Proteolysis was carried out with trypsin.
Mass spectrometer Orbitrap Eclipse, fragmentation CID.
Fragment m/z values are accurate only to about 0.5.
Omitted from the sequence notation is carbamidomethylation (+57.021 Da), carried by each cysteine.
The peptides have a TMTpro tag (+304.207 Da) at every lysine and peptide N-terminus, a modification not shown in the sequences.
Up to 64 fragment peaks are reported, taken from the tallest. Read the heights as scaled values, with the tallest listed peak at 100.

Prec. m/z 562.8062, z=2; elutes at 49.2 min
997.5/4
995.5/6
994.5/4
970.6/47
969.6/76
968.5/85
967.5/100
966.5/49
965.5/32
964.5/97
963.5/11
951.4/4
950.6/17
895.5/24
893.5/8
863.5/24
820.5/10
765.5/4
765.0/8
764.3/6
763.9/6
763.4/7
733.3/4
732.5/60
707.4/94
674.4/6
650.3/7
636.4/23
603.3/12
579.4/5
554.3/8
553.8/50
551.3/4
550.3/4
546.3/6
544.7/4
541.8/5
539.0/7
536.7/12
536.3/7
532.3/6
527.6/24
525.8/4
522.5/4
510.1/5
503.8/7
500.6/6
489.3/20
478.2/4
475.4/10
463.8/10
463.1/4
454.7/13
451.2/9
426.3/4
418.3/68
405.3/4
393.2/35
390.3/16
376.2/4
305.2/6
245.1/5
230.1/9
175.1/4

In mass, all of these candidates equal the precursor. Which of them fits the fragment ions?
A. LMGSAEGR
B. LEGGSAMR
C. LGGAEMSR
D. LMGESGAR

C = LGGAEMSR. Series b and y, matched ions: 6 for A, 5 for B, 12 for C and 5 for D.

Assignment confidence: 99%
Interpreted peaks: 707.4 y7+, 418.3 b1+, 732.5 b5+, 553.8 p-H2O++, 393.2 y3+, 863.5 b6+, 950.6 b7+, 390.3 a1+, 603.3 b4+, 475.4 b2+, 650.3 y6+, 532.3 b3+, 245.1 y2-NH3+, 175.1 y1+, 376.2 y3-NH3+, 733.3 b5+ 13C, 951.4 b7+ 13C